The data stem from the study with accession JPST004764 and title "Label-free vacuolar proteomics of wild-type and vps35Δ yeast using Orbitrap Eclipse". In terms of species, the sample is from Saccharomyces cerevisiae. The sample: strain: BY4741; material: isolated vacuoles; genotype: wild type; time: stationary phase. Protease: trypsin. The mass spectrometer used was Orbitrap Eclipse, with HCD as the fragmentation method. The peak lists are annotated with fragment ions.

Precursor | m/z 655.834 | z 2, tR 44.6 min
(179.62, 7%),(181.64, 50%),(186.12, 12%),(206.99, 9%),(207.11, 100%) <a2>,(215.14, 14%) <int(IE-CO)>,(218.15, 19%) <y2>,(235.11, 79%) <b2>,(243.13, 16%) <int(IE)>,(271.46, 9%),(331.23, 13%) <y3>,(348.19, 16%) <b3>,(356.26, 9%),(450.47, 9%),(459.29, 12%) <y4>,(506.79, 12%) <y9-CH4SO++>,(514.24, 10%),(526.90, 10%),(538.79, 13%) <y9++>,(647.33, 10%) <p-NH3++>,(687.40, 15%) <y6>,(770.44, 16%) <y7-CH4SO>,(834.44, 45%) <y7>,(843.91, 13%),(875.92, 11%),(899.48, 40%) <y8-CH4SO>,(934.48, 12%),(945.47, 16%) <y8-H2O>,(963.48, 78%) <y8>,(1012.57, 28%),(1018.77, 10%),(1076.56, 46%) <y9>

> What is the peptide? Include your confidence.
  SFIEM[+15.9949]DLQLAK 99%

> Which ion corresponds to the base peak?
That peak, m/z 207.11, is a2: the first 2 residues (SF), charge 1+, minus CO.